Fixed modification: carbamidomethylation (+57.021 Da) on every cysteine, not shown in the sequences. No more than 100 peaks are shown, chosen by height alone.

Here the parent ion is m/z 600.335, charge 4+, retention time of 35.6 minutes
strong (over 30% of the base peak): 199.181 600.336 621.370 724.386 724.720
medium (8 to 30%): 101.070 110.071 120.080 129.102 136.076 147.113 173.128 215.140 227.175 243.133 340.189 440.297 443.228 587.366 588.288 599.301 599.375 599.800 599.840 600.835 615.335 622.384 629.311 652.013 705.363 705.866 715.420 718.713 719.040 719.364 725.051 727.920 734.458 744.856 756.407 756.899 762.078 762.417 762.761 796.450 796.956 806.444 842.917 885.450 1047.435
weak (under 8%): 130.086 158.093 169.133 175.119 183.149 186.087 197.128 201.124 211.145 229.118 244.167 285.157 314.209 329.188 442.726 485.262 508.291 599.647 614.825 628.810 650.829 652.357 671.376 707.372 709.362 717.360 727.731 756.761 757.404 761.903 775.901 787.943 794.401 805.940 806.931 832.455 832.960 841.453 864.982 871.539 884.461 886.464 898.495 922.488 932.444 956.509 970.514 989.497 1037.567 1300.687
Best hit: ILSLQNHHIIENNHILYLGR selected as M+1
ID confidence: 85%
Other contenders: anything else (15%)
PTMs: none
Elemental formula: C108H173N33O29
Monoisotopic mass: 2396.3077 Da
Matched intensity: 36%
Protein: Protein mono-ADP-ribosyltransferase PARP9 (PARP9, Q8IXQ6)
Species: Homo sapiens
Measured neutral mass: 2397.311 Da (M+1 peak)
Interpreted peaks:
* 175.119 = y1
* 508.291 = y4
* 621.370 = y5
* 734.458 = y6
* 329.188 = y8³⁺
* 614.825 = y10²⁺
* 671.376 = y11²⁺
* 727.920 = y12²⁺
* 796.450 = y13²⁺
* 864.982 = y14²⁺
* 724.386 = y18³⁺
* 762.078 = y19³⁺
* 227.175 = b2
* 314.209 = b3
* 806.444 = b7
* 832.455 = b14²⁺
* 158.093 = y1-NH3
* 652.357 = b6-NH3
* 199.181 = a2
* 443.228 = int. SLQN
* 101.070 = immonium Q
* 110.071 = immonium H
* 136.076 = immonium Y
* 724.720 = y18³⁺ M+1
* 725.051 = y18³⁺ M+2
* 762.417 = y19³⁺ M+1
* 796.956 = y13²⁺ M+1
* 832.960 = b14²⁺ M+1

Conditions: Organism: Homo sapiens. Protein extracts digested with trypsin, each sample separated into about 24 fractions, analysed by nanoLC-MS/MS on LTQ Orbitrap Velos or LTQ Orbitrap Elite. The protein sample was treated with trypsin for digestion. The peptide ions were fragmented by HCD.